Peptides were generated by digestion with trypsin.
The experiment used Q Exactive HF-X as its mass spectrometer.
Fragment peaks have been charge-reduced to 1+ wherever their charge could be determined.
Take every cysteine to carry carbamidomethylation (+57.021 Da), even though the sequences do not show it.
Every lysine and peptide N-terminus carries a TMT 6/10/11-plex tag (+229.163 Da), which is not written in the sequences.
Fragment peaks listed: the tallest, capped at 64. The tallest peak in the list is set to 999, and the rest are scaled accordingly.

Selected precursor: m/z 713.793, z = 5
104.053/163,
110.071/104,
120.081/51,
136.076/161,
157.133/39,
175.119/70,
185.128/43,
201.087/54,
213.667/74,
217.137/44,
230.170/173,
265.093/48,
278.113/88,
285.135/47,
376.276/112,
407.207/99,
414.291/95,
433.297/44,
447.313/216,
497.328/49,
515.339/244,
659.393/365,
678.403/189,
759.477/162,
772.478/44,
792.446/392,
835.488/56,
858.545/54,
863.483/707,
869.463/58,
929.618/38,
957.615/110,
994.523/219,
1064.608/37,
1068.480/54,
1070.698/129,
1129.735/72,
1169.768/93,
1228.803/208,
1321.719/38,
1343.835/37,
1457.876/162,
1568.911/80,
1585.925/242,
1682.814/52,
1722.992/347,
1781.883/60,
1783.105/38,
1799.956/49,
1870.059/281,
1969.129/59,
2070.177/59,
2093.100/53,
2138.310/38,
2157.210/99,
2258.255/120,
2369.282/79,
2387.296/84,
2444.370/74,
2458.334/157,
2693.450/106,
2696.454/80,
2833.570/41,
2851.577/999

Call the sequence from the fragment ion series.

The uncharged mass of the precursor at m/z 713.793 (5+) is 3563.929 Da.

For the y series, read from the C-terminus and start from water plus a proton (19.018):
y1 376.276: +357.258 = K(+229.16)
y2 447.313: +71.037 = A
y4 659.393: +212.080 = maybe D + P; order not shown
y5 772.478: +113.085 = L/I
y6 1129.735: +357.257 = K(+229.16)
y7 1228.803: +99.068 = V
y8 1343.835: +115.032 = D
y9 1457.876: +114.041 = N
y10 1585.925: +128.049 = Q
y11 1722.992: +137.067 = H
y12 1870.059: +147.067 = F
y13 1969.129: +99.070 = V
y14 2070.177: +101.048 = T
y15 2157.210: +87.033 = S
y16 2258.255: +101.045 = T
y17 2387.296: +129.041 = E
y18 2458.334: +71.038 = A
Gap from the last y ion to MH+: 1106.60 = an open gap

b series, read from the N-terminus, beginning at a proton (1.007):
b2 414.291: +413.284 = maybe A + L/I, after taking off the terminal +229.16; order not shown
b3 515.339: +101.048 = T
b4 678.403: +163.064 = Y
b5 792.446: +114.043 = N
b6 863.483: +71.037 = A
b7 994.523: +131.040 = M

Across the two ladders, b 994.523 to the complement of y 2458.334: 113.09 = L/I

Combined: [413.284 Da]TYNAMLAETSTVFHQNDVKL[212.080 Da]AK. These steps give only the mass of each gap. I and L are not distinguished.

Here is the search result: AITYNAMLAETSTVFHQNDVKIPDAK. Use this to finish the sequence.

The gap of 413.284 is [TMT6plex]-AI, calculated 413.284.
The gap of 212.080 is PD, calculated 212.080.
The peptide's calculated mass is 3563.927 Da.

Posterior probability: 99%
Peak labels: 376.276 = y1, 447.313 = y2, 659.393 = y4, 772.478 = y5, 1129.735 = y6, 1228.803 = y7, 1343.835 = y8, 1457.876 = y9, 1585.925 = y10, 1722.992 = y11, 1870.059 = y12, 1969.129 = y13, 2070.177 = y14, 2157.210 = y15, 2258.255 = y16, 2387.296 = y17, 2458.334 = y18, 414.291 = b2, 515.339 = b3, 678.403 = b4, 792.446 = b5, 863.483 = b6, 994.523 = b7, 1568.911 = y10-NH3, 2369.282 = y17-H2O, 497.328 = b3-H2O, 835.488 = a6, 157.133 = int LA-CO, 185.128 = int LA, 201.087 = int AE, 278.113 = int YN, 285.135 = int FH, 104.053 = M immonium, 110.071 = H immonium, 120.081 = F immonium, 136.076 = Y immonium, 230.170 = intact tag